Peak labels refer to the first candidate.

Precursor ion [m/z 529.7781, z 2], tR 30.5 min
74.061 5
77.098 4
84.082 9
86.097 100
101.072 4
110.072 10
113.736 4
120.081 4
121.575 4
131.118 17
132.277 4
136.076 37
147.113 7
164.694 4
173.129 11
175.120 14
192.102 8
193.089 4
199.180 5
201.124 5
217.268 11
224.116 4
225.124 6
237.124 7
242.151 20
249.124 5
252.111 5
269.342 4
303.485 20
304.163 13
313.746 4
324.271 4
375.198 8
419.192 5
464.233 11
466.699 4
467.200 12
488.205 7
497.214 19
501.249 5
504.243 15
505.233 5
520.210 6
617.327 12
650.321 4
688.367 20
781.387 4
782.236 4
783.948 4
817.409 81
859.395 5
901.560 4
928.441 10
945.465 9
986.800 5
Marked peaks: 175.120 -> y1, 304.163 -> y2, 375.198 -> y3, 504.243 -> y4, 617.327 -> y5, 688.367 -> y6, 817.409 -> y7, 945.465 -> y8, 242.151 -> b2, 928.441 -> y8-NH3, 464.233 -> y8-H2O^2, 225.124 -> b2-NH3, 86.097 -> L/I immonium, 101.072 -> Q immonium
Call: IQEALEAER [99%]
Modifications: none | Elemental formula: C44H75N13O17 | Calculated monoisotopic mass: 1057.5404 Da | Precursor error: +1.2 ppm | Matched intensity: 52% | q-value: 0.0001 | Protein's organism: Drosophila melanogaster | Order not fixed by the main ion series: none

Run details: Species of origin: Drosophila melanogaster. Cells were separated with a subcellular protein fractionation kit with an adapted MNase step, then digested by iST with SP3. Peptides were run on nanoLC C18 with a 50-min gradient and DDA on a Q Exactive HF or Orbitrap Exploris 480. Conditions of this sample: material: cultured cells; medium: Schneider's Drosophila medium; time: 48 h. Protein cleavage by trypsin. The measurements used Q Exactive HF as the mass spectrometer and HCD for fragmentation.